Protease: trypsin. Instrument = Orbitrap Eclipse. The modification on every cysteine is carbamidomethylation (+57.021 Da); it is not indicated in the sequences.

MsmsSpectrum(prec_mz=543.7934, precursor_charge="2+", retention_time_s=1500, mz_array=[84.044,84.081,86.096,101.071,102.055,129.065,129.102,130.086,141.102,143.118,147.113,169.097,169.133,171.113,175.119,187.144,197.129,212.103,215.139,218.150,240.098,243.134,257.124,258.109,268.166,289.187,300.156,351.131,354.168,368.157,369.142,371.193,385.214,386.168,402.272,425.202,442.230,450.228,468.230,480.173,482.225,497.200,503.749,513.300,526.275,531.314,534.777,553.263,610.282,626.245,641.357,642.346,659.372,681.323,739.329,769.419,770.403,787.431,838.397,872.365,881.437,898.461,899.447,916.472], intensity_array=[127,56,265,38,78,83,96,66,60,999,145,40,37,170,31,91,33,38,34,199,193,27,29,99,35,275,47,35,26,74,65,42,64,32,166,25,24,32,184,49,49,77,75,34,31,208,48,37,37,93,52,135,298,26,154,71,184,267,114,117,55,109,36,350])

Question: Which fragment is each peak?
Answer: immonium E-H2O = 84.04 | immonium K-NH3 = 84.08 | immonium L/I = 86.10 | immonium Q = 101.07 | immonium E = 102.06 | y1-H2O = 129.10 | y1-NH3 = 130.09 | a2 = 143.12 | y1 = 147.11 | b2 = 171.11 | int(LE-CO) = 215.14 | y2 = 218.15 | int(EQ-H2O) = 240.10 | int(LE) = 243.13 | int(QQ) = 257.12 | int(EQ) = 258.11 | y3 = 289.19 | b3 = 300.16 | int(EQQ-H2O) = 368.16 | int(LEQ) = 371.19 | y7-H2O(2+) = 385.21 | int(EQQ) = 386.17 | y4 = 402.27 | int(QELA) = 442.23 | y8-NH3(2+) = 450.23 | y5-H2O = 513.30 | y5 = 531.31 | y6-H2O = 641.36 | y6-NH3 = 642.35 | y6 = 659.37 | y7-H2O = 769.42 | y7-NH3 = 770.40 | y7 = 787.43 | y8-H2O = 898.46 | y8-NH3 = 899.45 | y8 = 916.47

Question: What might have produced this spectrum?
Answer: GLEQQELAAK, probability 0.99

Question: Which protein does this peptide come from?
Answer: NADH dehydrogenase [ubiquinone] 1 alpha subcomplex subunit 6 (KIW84_044824, A0A9D4XIP4, Pisum sativum), residues 107 to 116.